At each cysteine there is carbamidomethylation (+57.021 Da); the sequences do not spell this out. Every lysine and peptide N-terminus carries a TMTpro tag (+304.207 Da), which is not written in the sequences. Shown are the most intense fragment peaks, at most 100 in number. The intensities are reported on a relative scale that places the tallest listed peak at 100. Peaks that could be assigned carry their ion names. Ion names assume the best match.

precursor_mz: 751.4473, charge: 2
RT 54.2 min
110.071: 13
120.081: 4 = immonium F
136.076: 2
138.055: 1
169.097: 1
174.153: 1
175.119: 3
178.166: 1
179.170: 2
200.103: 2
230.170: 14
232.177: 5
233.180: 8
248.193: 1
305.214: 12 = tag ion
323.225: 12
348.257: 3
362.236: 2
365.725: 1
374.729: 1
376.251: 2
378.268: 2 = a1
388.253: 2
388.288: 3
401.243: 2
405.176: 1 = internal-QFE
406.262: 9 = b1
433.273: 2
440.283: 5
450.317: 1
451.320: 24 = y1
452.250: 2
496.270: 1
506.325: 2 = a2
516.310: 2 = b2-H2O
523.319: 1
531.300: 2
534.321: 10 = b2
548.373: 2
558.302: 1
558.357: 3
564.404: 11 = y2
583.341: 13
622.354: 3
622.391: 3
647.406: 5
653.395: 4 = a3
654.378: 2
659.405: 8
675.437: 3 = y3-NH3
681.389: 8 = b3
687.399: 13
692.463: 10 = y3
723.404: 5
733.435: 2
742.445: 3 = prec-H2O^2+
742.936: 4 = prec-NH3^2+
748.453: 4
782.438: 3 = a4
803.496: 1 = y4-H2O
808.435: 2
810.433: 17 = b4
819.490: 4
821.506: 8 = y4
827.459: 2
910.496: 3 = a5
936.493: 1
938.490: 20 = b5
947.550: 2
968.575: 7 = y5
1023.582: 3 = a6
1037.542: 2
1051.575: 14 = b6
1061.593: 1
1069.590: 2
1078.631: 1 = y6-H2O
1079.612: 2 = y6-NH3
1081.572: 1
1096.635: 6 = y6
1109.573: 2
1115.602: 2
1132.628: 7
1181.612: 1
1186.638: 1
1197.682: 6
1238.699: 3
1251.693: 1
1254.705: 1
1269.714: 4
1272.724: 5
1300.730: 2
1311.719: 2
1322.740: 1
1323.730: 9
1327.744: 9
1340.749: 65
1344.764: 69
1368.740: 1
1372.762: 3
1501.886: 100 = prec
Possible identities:
* TQFEQLK, firm
Modified residues: only the fixed ones; Precursor error: +0.2 ppm; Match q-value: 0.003; Observed mass: 1500.880 Da; Stretches of unproven order: none

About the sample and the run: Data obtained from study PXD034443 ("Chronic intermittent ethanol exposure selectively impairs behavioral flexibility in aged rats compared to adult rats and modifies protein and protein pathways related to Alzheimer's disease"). The sample was taken from Rattus norvegicus. Enzyme: trypsin. The mass spectrometer used for acquisition was Q Exactive HF.